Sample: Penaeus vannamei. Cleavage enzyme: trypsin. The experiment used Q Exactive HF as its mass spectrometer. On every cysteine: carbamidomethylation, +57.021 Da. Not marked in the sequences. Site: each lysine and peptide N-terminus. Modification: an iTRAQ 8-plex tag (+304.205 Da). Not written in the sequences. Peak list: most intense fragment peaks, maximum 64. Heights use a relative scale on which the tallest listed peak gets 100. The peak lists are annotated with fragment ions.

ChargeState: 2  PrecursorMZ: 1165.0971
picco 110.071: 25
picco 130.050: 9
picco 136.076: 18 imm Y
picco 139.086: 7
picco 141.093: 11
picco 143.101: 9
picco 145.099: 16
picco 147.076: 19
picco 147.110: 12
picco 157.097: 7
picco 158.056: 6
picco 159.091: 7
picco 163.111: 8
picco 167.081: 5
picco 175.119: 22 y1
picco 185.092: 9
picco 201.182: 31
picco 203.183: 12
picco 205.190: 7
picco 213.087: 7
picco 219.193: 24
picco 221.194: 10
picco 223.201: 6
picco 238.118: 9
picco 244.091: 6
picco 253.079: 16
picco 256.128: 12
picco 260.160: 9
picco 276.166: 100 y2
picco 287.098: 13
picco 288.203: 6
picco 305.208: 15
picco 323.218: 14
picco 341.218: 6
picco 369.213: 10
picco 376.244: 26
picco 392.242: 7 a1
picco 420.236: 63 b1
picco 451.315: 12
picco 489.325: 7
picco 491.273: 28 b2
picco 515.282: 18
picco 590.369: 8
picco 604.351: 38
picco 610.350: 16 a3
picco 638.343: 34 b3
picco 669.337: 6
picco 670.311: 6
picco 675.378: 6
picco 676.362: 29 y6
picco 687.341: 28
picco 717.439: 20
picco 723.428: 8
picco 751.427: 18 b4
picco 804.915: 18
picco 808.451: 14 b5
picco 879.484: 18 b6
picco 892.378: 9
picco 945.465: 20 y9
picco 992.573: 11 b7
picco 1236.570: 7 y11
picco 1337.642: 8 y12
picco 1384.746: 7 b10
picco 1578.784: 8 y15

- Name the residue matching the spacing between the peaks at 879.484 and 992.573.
  Gap: 113.089 | Match: leucine or isoleucine (L/I) | Residue mass: 113.084

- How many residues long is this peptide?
  The peptide has 19 residues.

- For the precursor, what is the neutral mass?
  2328.180 Da = 2 × (m/z − 1.00728).

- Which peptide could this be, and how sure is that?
  1. DAFLGALTYQPGDTLADTR | 0.99

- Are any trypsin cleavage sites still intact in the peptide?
  Zero.

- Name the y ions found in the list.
  y1, y2, y6, y9, y11, y12 and y15.

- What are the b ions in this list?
  b1, b2, b3, b4, b5, b6, b7 and b10.